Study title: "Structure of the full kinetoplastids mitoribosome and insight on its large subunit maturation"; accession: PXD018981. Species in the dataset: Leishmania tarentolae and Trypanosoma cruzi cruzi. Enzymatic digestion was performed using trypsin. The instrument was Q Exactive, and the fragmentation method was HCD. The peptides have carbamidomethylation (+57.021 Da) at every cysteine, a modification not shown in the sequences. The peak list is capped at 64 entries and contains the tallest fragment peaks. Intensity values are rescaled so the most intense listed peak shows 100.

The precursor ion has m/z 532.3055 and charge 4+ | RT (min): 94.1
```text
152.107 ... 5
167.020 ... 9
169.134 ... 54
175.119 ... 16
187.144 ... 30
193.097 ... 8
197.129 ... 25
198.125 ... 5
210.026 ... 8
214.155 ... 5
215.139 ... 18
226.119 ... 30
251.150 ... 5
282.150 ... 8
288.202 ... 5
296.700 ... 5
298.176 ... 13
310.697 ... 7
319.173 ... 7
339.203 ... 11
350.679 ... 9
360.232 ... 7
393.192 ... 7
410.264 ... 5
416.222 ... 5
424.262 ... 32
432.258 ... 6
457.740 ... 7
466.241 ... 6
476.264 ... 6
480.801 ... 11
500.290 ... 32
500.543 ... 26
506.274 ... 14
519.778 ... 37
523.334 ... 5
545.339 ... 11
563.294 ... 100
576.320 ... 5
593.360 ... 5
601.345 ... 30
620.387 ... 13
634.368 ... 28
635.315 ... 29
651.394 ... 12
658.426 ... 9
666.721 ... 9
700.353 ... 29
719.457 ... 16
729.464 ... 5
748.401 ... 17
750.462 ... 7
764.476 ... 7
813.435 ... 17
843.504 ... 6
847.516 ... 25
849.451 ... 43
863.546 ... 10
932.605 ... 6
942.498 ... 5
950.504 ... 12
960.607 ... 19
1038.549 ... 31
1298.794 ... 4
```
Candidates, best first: {"GAPVARPVVQLPQLHPYQR": "probable"}
Chemical formula: C97H156N30O24; Share of listed intensity explained: 60%; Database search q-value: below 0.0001; Organism: Leishmania tarentolae; Observed mass: 2125.193 Da; Order not fixed by the main ion series: G1-A2, A5-V9, Y17-Q18
Marked peaks: 169.134 = int. PV-28; 175.119 = y1; 197.129 = int. PV; 198.125 = a3; 226.119 = b3; 251.150 = int. LH; 282.150 = y4^2+; 339.203 = int. QLP; 350.679 = y5^2+; 424.262 = b9^2+; 466.241 = y3; 476.264 = int. PQLH; 500.290 = y17^4+; 500.543 = y17^4+ isotope; 519.778 = y8^2+; 563.294 = y4; 576.320 = y9^2+; 593.360 = b12^2+; 601.345 = y15^3+; 620.387 = int. PVARPV; 634.368 = y16^3+; 666.721 = y17^3+; 700.353 = y5; 813.435 = y6; 847.516 = b9; 1038.549 = y8